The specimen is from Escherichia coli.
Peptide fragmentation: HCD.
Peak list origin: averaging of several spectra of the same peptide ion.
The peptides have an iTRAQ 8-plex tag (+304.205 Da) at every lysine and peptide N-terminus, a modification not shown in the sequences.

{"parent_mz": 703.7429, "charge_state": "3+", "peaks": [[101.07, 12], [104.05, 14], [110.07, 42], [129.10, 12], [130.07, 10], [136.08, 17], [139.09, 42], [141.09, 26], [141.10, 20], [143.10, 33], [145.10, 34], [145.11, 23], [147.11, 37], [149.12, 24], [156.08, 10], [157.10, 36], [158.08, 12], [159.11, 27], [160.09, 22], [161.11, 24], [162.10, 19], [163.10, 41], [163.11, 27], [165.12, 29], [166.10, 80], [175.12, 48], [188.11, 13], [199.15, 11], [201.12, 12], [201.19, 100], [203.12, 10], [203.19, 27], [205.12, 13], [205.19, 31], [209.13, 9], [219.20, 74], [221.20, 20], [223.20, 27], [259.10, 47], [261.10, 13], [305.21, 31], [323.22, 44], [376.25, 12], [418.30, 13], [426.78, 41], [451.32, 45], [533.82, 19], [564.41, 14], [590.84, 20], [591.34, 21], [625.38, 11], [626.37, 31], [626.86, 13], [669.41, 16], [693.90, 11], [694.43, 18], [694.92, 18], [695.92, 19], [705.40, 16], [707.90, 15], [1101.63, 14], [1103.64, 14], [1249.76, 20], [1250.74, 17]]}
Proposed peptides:
1) KDVDNAYMIK, probable, 90%
Mods: only the fixed ones
Matched intensity: 17%
Peak assignments:
imm(M)	104.05
imm(Y)	136.08
whole tag	305.21
b2++	426.78
y1	451.32
b4++	533.82
y2	564.41
b5++	590.84
b5++ isotope	591.34
b6++	626.37
b6++ isotope	626.86
b7++	707.90